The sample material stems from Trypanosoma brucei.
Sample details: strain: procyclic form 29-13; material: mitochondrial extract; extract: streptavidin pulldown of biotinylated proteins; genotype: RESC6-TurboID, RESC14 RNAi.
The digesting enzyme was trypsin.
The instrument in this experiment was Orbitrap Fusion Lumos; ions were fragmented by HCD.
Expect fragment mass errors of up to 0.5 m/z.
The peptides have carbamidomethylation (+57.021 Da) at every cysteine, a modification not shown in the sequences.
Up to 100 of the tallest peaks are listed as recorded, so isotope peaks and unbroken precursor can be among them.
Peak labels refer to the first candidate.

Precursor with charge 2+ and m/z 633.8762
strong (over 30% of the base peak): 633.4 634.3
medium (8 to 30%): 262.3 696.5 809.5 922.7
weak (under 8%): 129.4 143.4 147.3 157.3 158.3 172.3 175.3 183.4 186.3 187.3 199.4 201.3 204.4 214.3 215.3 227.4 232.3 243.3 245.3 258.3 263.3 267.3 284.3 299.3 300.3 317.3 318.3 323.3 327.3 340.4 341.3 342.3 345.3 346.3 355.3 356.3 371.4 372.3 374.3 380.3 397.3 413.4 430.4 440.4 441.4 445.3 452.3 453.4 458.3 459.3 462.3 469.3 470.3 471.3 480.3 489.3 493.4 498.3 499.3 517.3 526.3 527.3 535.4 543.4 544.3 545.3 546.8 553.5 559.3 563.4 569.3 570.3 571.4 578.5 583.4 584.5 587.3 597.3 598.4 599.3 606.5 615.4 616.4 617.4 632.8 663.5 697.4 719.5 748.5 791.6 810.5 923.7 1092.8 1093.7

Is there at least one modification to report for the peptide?
Modifications to report: none.

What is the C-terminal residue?
Lysine [K].

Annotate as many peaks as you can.
147.3 [y1+] | 175.3 [b2+] | 204.4 [y2+] | 214.3 [b3-H2O+] | 232.3 [b3+] | 323.3 [y3-H2O+] | 327.3 [b4-H2O+] | 341.3 [y3+] | 345.3 [b4+] | 430.4 [a5+] | 440.4 [b5-H2O+] | 452.3 [y4-H2O+] | 458.3 [b5+] | 459.3 [b5+ iso1] | 470.3 [y4+] | 471.3 [y4+ iso1] | 553.5 [b6-H2O+] | 571.4 [b6+] | 583.4 [y5+] | 584.5 [y5+ iso1] | 696.5 [y6+] | 697.4 [y6+ iso1] | 791.6 [y7-H2O+] | 809.5 [y7+] | 810.5 [y7+ iso1] | 922.7 [y8+] | 923.7 [y8+ iso1] | 1092.8 [y10+] | 1093.7 [y10+ iso1]

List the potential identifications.
SSGLILLLEHGK (99%)